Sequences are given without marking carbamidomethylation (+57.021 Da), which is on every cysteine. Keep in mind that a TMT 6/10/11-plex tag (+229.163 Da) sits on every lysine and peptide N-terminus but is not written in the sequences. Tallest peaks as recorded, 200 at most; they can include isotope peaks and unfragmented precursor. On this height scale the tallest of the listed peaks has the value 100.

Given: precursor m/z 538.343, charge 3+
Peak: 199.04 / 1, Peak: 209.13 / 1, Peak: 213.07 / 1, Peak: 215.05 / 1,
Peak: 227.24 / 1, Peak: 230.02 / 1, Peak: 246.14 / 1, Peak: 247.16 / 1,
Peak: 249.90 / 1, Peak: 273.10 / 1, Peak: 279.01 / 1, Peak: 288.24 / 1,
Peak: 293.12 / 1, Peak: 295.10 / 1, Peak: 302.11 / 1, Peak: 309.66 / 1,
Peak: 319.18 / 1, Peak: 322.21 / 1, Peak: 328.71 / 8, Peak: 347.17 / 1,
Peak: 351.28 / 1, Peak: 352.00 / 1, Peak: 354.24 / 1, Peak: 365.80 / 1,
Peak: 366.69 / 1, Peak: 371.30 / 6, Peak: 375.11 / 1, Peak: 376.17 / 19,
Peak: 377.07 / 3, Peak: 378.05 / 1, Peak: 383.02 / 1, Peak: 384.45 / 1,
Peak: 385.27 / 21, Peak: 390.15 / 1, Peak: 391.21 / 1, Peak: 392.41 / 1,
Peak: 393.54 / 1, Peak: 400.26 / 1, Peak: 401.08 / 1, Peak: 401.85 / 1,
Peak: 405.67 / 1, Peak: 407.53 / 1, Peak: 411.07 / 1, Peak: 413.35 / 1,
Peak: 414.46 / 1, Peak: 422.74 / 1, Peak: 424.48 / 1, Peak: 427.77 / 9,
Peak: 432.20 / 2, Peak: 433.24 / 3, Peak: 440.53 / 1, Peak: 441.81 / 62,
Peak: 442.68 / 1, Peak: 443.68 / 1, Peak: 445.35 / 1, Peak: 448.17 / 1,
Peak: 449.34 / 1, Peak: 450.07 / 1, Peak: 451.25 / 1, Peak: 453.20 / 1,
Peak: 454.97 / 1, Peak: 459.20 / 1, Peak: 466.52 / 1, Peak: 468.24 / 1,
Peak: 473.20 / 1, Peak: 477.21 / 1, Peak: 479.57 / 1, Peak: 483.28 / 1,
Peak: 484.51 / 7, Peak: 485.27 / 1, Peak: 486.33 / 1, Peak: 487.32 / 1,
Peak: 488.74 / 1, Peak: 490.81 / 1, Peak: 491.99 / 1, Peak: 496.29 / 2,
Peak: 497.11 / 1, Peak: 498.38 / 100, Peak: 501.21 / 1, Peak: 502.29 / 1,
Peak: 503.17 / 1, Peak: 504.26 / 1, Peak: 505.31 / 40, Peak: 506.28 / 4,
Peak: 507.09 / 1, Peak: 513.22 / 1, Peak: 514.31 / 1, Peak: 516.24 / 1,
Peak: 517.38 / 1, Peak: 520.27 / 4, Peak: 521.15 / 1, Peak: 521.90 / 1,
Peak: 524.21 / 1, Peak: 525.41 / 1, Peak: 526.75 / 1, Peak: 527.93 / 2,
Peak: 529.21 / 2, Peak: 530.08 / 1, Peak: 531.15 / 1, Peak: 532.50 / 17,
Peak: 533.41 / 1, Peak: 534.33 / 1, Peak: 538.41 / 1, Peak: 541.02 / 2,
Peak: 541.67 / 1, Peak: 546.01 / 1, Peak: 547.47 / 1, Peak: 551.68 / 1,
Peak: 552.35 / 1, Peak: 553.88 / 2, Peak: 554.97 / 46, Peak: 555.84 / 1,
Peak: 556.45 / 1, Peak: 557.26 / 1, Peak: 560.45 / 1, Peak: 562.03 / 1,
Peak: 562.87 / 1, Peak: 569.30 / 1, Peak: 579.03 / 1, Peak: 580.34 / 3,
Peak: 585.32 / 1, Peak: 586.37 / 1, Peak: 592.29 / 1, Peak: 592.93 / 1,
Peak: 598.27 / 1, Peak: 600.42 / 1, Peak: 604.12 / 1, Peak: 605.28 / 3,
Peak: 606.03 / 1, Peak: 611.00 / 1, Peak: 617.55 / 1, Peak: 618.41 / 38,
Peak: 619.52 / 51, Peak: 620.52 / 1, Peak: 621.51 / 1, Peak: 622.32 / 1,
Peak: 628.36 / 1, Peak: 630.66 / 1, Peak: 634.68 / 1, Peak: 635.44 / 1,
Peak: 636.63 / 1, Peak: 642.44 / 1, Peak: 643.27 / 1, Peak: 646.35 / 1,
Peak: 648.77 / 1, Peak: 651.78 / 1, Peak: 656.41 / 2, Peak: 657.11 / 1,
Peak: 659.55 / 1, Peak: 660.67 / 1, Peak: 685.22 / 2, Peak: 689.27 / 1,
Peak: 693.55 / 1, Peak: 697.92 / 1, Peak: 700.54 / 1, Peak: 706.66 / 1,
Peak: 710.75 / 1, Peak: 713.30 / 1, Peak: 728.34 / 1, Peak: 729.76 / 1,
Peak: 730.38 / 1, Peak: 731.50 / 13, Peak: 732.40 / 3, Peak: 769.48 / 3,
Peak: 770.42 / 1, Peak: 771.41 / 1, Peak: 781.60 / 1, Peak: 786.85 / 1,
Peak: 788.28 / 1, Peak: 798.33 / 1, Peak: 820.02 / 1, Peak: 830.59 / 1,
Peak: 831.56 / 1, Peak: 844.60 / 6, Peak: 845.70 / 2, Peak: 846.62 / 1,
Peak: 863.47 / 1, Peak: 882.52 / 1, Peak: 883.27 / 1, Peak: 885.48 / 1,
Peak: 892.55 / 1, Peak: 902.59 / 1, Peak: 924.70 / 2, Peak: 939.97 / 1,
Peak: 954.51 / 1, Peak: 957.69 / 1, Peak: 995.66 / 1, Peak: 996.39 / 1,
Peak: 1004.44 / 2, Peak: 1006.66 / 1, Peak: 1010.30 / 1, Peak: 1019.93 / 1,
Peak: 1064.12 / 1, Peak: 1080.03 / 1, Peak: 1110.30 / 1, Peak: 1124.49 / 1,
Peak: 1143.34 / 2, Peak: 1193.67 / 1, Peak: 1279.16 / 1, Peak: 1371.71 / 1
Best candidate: AFHAIILLEK (confidence 99%)
PTMs: only the fixed ones; Elemental formula: C72[13C]8H131N15[15N]2O17; Bonds covered: 6 of 9; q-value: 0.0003; Precursor neutral mass: 1612.007 Da
What each peak is:
| m/z | ion |
|---|---|
| 498.38 | b(7)++ |
| 441.81 | b(6)++ |
| 619.52 | b(9)++ |
| 554.97 | b(8)++ |
| 505.31 | y(2)+ |
| 618.41 | y(3)+ |
| 385.27 | b(5)++ |
| 376.17 | y(1)+ or b(5)-H2O++ |
| 532.50 | precursor-H2O+++ |
| 731.50 | y(4)+ |
| 328.71 | b(4)++ |
| 844.60 | y(5)+ |
| 506.28 | y(2)+ 13C |
| 769.48 | b(5)+ |
| 732.40 | y(4)+ 13C |
| 845.70 | y(5)+ 13C |
| 770.42 | b(5)+ 13C |

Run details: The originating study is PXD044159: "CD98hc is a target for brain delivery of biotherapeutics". Biological source: Homo sapiens. Proteolytic enzyme: trypsin. Note that the data were acquired on Orbitrap Fusion with CID fragmentation. Fragment m/z values are accurate only to about 0.5.